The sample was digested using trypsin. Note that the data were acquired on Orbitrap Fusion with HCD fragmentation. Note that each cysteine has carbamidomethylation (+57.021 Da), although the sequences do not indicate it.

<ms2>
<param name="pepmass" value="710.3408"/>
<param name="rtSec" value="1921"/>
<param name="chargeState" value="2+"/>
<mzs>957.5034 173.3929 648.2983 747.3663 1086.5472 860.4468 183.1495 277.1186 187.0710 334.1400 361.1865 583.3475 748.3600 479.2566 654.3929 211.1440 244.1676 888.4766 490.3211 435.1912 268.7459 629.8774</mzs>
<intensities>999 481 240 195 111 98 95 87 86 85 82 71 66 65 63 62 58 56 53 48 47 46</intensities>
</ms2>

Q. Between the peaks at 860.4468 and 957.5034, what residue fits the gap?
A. gap=97.0566; residue=proline (P); residue mass=97.0528

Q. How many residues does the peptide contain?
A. Number of residues: 13.

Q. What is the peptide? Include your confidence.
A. {"EGFEPIVATDGQ[+0.9840]R": "95%"}

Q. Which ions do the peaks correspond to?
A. {"y9": 957.5034, "y6": 648.2983, "y7": 747.3663, "y10": 1086.5472, "y8": 860.4468, "internal PI-CO": 183.1495, "internal FE": 277.1186, "b2": 187.0710, "b3": 334.1400, "y3": 361.1865, "y9^2": 479.2566, "internal PI": 211.1440}